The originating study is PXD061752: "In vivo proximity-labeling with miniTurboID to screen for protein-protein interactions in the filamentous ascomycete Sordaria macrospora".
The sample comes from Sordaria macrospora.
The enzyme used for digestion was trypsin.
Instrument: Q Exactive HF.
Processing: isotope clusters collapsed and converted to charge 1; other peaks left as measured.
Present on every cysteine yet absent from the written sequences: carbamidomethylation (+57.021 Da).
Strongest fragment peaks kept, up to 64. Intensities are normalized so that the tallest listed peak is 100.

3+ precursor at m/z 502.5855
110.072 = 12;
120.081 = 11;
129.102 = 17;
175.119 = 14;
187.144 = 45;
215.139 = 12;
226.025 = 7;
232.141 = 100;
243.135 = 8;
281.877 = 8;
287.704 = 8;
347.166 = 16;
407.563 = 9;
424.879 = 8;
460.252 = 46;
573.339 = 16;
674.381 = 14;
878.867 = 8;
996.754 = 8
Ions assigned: [(110.072, "imm(H)"), (175.119, "y1"), (187.144, "internal-IT-CO"), (215.139, "internal-IT"), (232.141, "y2"), (347.166, "y3"), (460.252, "y4"), (573.339, "y5"), (674.381, "y6")]
Hits:
1. MYHSEAITLLDGR, probability 99%
Modified residues: none; Monoisotopic mass: 1504.7344 Da; Explained intensity: 75%; Backbone bonds with an ion: 6 of 12; Protein's organism: Sordaria macrospora; Measured neutral mass: 1504.735 Da; Order taken from the database: M1-I7